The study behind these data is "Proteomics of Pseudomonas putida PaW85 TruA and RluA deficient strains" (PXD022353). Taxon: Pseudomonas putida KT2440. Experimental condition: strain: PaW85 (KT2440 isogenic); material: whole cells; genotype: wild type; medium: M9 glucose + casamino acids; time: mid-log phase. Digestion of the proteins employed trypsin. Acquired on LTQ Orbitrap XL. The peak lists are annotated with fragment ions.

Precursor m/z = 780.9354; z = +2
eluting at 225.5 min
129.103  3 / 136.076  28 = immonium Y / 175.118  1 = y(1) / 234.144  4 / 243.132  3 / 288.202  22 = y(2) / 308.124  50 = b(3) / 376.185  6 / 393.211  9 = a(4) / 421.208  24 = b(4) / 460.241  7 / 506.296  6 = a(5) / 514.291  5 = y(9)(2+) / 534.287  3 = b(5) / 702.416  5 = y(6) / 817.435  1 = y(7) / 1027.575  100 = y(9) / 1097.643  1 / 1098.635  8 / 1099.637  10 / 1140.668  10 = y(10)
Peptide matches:
* SGYLLPLDVSLDIR: 0.99
Modified residues: none | Theoretical neutral mass: 1559.8559 Da | Share of listed intensity explained: 86% | Backbone bonds with an ion: 7 of 13 | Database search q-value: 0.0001 | Source protein: ATP/GTP-binding protein of the AAA+ family (PP_1876, Q88LQ3) | Location: 46-59 | Neutral mass: 1559.856 Da | Order not shown by the fragments: S1-Y3, P6-L7, V9-D12